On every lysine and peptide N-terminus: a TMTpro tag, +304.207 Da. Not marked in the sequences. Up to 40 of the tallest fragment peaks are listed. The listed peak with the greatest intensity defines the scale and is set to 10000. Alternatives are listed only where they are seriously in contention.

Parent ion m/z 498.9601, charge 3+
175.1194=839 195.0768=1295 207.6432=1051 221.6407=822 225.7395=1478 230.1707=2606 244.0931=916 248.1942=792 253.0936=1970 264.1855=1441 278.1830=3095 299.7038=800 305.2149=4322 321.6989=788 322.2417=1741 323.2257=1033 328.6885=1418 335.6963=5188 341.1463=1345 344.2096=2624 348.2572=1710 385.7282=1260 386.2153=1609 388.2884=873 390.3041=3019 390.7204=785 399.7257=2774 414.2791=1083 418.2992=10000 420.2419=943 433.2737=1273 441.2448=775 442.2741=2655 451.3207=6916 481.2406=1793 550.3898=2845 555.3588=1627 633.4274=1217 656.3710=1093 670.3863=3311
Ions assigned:
- y1+ +K, 451.3207
- y2+ +V, 550.3898
- b1+ +L, 418.2992
- b2+ +H, 555.3588
- b2++, 278.1830
- b3+ +D, 670.3863
- b3++, 335.6963
- b4++ +Q, 399.7257
- y3-CH4SO+, 633.4274
- b4-H2O++, 390.7204
- a1+, 390.3041
- DQ internal, 244.0931
- HD internal, 253.0936
- intact tag, 305.2149
Candidate: LHDQM[Oxidation]VK (confidence 99%)
Modifications: oxidation on M5
Calculated mass: 1493.8521 Da
Share of listed intensity explained: 58%
Protein's organism: Rattus norvegicus
Order taken from the database: none

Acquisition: Sample species: Rattus norvegicus. Recorded for this sample: material: whole brain. The proteins had been digested by trypsin. MS instrument: Orbitrap Fusion | fragmentation: HCD.